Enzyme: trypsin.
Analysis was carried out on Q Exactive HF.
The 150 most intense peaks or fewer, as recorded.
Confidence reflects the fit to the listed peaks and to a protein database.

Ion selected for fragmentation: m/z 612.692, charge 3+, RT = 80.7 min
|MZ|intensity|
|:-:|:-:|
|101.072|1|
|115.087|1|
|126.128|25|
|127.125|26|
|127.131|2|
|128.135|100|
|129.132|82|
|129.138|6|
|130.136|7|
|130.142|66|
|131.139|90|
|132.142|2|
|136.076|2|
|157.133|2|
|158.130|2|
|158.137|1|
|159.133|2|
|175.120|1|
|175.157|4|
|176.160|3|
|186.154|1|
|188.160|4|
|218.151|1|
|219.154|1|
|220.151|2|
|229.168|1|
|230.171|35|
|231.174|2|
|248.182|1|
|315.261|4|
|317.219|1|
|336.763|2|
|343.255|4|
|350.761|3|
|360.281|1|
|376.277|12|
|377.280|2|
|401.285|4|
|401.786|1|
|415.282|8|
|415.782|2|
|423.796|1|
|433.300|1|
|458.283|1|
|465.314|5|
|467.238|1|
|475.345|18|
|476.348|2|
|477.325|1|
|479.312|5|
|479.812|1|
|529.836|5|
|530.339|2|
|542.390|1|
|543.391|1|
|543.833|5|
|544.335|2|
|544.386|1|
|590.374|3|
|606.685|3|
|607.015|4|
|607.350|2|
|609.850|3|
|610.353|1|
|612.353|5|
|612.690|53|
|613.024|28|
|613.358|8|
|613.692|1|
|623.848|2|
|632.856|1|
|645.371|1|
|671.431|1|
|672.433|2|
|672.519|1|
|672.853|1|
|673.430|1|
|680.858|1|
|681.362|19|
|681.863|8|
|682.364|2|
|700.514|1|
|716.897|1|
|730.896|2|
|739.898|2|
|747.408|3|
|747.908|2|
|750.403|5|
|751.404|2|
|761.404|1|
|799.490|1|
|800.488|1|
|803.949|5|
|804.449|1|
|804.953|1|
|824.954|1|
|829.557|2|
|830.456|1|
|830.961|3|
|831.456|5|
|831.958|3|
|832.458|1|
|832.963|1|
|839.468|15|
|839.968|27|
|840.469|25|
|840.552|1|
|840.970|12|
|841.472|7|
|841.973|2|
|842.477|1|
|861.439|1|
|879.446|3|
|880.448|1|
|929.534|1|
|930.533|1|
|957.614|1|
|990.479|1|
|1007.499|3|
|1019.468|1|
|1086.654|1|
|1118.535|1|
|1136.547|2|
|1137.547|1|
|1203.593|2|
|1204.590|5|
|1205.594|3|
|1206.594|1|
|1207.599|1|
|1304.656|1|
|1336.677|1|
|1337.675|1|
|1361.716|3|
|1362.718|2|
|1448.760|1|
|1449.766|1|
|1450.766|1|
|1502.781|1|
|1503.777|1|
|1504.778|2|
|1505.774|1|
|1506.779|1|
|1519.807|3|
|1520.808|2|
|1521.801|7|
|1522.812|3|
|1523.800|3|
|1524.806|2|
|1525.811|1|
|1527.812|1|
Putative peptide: (tmt)-LK(tmt)EQEC(cam)DVK(tmt)
Confidence: high
Chemical formula: C71[13C]12H141N16[15N]3O24S | Monoisotopic mass: 1835.0431 Da | Bonds covered: 8 of 8 | Observed mass: 1835.054 Da
Peak labels: 101.072 is imm Q, 126.128 is reporter, 127.125 is reporter, 127.131 is reporter, 128.135 is reporter, 129.132 is reporter, 129.138 is reporter, 130.136 is reporter, 130.142 is reporter, 131.139 is reporter, 132.142 is reporter M+1, 230.171 is intact tag, 231.174 is intact tag M+1, 315.261 is a1, 343.255 is b1, 350.761 is b2(2+), 376.277 is y1, 377.280 is y1 M+1, 415.282 is b3(2+), 415.782 is b3(2+) M+1, 475.345 is y2, 476.348 is y2 M+1, 479.312 is b4(2+), 479.812 is b4(2+) M+1, 543.833 is b5(2+), 544.335 is b5(2+) M+1, 590.374 is y3, 606.685 is precursor-H2O(3+), 607.015 is precursor-NH3(3+), 607.350 is precursor-NH3(3+) M+1, 612.690 is precursor(3+), 613.024 is precursor(3+) M+1, 613.358 is precursor(3+) M+2, 613.692 is precursor(3+) M+3, 623.848 is b6(2+), 672.519 is a2, 681.362 is b7(2+), 681.863 is b7(2+) M+1, 682.364 is b7(2+) M+2, 700.514 is b2, 730.896 is b8(2+), 747.408 is y8(2+), 747.908 is y8(2+) M+1, 750.403 is y4, 751.404 is y4 M+1, 829.557 is b3, 861.439 is y5-H2O, 879.446 is y5, 880.448 is y5 M+1, 957.614 is b4, 990.479 is y6-NH3, 1007.499 is y6, 1086.654 is b5, 1118.535 is y7-H2O, 1136.547 is y7, 1137.547 is y7 M+1, 1361.716 is b7, 1362.718 is b7 M+1